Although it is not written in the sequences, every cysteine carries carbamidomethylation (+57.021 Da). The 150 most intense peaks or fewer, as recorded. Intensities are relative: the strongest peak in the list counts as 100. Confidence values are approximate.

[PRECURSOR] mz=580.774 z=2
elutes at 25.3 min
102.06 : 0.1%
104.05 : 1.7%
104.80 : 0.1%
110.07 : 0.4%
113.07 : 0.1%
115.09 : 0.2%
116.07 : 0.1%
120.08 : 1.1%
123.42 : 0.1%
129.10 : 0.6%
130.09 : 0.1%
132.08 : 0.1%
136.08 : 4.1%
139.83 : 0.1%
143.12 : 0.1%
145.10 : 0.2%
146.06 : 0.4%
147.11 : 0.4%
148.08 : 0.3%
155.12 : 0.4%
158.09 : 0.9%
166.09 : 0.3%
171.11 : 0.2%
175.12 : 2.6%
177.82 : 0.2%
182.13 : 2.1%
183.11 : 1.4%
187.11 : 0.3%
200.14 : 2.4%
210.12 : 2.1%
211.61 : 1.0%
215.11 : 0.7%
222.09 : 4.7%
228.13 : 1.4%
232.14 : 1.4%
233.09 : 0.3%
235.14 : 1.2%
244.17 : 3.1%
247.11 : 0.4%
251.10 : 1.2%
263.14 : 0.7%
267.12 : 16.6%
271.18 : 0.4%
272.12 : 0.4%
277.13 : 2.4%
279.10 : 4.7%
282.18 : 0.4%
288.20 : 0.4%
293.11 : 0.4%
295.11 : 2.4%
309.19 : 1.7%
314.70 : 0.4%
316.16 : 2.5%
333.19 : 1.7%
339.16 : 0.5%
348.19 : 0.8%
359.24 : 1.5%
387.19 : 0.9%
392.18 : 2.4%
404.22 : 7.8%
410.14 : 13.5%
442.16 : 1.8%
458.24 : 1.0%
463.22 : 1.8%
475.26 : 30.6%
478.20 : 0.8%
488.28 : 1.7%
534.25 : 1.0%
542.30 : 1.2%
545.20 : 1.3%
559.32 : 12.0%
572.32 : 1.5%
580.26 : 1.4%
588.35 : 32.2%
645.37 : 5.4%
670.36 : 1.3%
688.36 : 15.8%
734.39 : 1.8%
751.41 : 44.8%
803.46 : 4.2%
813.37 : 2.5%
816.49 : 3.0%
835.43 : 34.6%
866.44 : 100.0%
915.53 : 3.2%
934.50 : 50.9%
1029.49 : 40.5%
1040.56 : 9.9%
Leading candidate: MYDYLAATGR
Match confidence: confident
Modifications: none; Calculated mass: 1159.5332 Da; Explained intensity: 63%; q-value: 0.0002
Assigned peaks:
175.12 → y1
232.14 → y2
333.19 → y3
404.22 → y4
475.26 → y5
588.35 → y6
751.41 → y7
866.44 → y8
1029.49 → y9
295.11 → b2
410.14 → b3
158.09 → y1-17
215.11 → y2-17
316.16 → y3-17
387.19 → y4-17
458.24 → y5-17
267.12 → a2
251.10 → YD-28 internal
279.10 → YD internal
348.19 → YLA internal
392.18 → DYL internal
442.16 → YDY internal
463.22 → DYLA internal
104.05 → immonium M
136.08 → immonium Y

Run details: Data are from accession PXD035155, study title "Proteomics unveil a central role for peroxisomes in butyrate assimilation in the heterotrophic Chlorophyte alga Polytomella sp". The biological source of the sample is Polytomella sp. SAG 198.80. Sample details: strain: SAG 198.80; material: cells; medium: HBP medium with butyrate (1 gC/L); time: exponential growth phase. Proteolysis was carried out with trypsin. The data come from Q Exactive HF.